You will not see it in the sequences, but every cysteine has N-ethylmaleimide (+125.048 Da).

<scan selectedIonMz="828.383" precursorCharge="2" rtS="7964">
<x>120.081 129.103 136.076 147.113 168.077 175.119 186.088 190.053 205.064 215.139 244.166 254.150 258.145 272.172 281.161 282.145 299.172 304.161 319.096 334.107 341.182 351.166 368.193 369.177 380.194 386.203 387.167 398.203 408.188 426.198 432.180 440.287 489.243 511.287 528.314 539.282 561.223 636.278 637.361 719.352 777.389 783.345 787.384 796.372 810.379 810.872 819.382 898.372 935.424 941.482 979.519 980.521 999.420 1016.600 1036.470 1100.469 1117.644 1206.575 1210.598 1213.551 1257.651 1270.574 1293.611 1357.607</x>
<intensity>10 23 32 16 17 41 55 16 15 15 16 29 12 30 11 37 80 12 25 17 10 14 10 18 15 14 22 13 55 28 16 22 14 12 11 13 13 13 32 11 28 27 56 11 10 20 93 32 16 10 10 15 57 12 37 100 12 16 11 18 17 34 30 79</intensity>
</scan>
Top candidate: QGISGLTTDFM[+15.9949]NAER (90%)
PTMs: oxidation on M11; Formula: C68H110N20O26S; Bond coverage: 12 of 14; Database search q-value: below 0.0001; Species: Drosophila melanogaster; Precursor neutral mass: 1654.751 Da
Marked peaks: {"1100.47": "y9", "819.38": "precursor-H2O^2+", "299.17": "b3", "1357.61": "y12", "999.42": "y8", "186.09": "b2", "175.12": "y1", "282.15": "b3-NH3", "1036.47": "y9-CH4SO", "1270.57": "y11", "898.37": "y7", "1293.61": "y12-CH4SO", "426.20": "b5-NH3", "783.35": "y6", "1213.55": "y10", "369.18": "b4-NH3", "168.08": "b2-H2O", "1206.58": "y11-CH4SO", "935.42": "y8-CH4SO", "215.14": "LT internal", "386.20": "b4", "489.24": "y4", "539.28": "b6-NH3", "636.28": "y5", "304.16": "y2", "258.15": "GIS internal", "719.35": "y6-CH4SO", "281.16": "b3-H2O", "120.08": "imm(F)", "368.19": "b4-H2O"}

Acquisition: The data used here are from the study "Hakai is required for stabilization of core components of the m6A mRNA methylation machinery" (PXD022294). The biological source of the sample is Drosophila melanogaster. Experimental condition: strain: S2R+; material: cells; genotype: control knockdown (lacZ dsRNA). The protein sample was treated with trypsin for digestion. Peptides were fragmented with HCD and the spectra were recorded on Q Exactive Plus.